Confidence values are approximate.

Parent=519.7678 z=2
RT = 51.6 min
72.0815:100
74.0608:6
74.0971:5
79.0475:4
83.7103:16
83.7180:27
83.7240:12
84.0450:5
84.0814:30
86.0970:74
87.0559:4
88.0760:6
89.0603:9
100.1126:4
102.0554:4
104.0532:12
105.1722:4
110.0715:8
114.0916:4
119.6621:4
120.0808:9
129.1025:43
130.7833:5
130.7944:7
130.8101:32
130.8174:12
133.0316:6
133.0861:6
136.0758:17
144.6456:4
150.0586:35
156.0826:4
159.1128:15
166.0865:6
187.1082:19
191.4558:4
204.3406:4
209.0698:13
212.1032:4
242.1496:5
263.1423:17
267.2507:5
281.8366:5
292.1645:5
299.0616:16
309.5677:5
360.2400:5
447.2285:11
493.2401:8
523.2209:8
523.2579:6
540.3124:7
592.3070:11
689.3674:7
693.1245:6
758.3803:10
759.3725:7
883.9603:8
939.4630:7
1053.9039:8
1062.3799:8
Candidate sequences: {"VSYKNPSLM": 0.99}
Molecular formula: C46H75N11O14S
Explained intensity: 52%
Cleavages seen: 6 of 8
Species: Homo sapiens
Precursor neutral mass: 1037.521 Da
Residues the ladder does not order: Y3-N5
Annotation: imm(V) 72.0815, imm(L/I) 86.0970, y1+ 150.0586, imm(K-NH3) 84.0814, b2+ 187.1082, imm(Y) 136.0758, y2+ 263.1423, a2+ 159.1128, imm(M) 104.0532, b5+ 592.3070, y4+ 447.2285, b7-H2O+ 758.3803, int. SYKN 493.2401, y8+ 939.4630, b7-NH3+ 759.3725, b6+ 689.3674, int. YK 292.1645, int. NP 212.1032, imm(N) 87.0559

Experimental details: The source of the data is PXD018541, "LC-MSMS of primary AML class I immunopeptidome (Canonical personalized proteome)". The sample derives from Homo sapiens. The study sought tumor-specific antigens for an anti-leukemia vaccine by deep profiling of MHC class I-presented peptides from primary acute myeloid leukemia samples of 19 patients. Immunopeptidomes were searched against personalized canonical proteomes derived from each patient's RNA sequencing. One patient sample was expanded as a xenograft tumor in immunodeficient mice. Sample conditions: material: leukemic blasts; clinical group: acute myeloid leukemia; extract: MHC class I peptides. Keep in mind that nobody digested this sample with a protease before measuring it. Spectrometer: Q Exactive HF.